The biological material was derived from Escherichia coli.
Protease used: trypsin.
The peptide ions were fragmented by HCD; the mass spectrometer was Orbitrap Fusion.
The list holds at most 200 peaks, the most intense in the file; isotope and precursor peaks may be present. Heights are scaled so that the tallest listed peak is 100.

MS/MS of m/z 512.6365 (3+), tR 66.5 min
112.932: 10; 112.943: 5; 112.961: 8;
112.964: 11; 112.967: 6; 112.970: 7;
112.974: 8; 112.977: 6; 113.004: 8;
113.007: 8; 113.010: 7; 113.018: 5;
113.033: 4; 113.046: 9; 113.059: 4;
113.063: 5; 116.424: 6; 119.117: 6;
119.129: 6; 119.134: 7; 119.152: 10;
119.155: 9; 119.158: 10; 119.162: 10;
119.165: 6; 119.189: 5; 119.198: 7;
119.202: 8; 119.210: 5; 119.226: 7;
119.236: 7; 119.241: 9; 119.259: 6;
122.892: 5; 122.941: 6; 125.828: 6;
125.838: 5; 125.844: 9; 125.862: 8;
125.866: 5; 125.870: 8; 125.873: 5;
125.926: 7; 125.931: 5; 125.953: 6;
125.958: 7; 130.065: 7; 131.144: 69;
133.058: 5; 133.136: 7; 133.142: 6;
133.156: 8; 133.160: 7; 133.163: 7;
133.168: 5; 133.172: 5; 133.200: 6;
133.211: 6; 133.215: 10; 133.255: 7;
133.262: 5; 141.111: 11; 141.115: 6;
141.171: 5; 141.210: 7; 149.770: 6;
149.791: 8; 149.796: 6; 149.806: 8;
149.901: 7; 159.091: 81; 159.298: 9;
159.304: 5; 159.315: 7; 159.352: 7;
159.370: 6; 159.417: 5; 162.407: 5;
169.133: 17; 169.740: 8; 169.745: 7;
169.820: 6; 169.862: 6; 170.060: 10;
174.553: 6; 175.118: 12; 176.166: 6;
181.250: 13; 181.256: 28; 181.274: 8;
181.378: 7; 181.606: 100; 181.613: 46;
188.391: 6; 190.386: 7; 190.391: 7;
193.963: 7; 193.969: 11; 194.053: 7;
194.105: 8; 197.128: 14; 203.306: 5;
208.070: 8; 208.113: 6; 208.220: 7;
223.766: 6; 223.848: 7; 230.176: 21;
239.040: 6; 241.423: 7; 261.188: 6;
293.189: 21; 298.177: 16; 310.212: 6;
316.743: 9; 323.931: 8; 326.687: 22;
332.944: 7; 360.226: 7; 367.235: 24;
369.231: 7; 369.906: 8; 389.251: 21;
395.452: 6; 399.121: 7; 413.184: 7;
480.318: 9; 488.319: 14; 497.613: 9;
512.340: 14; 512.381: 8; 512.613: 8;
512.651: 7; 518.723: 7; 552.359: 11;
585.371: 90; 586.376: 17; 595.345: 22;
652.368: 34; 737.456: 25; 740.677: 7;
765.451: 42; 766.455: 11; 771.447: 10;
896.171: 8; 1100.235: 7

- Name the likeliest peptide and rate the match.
  (tmt)-HIDGLWPVLTR (0.99)

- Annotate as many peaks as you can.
  131.144  tag reporter
159.091  immonium W
175.118  y1
293.189  y5²⁺
298.177  b3²⁺
310.212  PVL internal
326.687  b4²⁺
367.235  b1
389.251  y3
480.318  b2
488.319  y4
585.371  y5
586.376  y5 13C
595.345  b3
652.368  b4
737.456  a5
765.451  b5
766.455  b5 13C
771.447  y6

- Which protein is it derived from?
  Putative periplasmic trehalase (treA, Q8XDH7), residues 114 to 124.

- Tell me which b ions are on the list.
  b1, b2, b3, b4 and b5.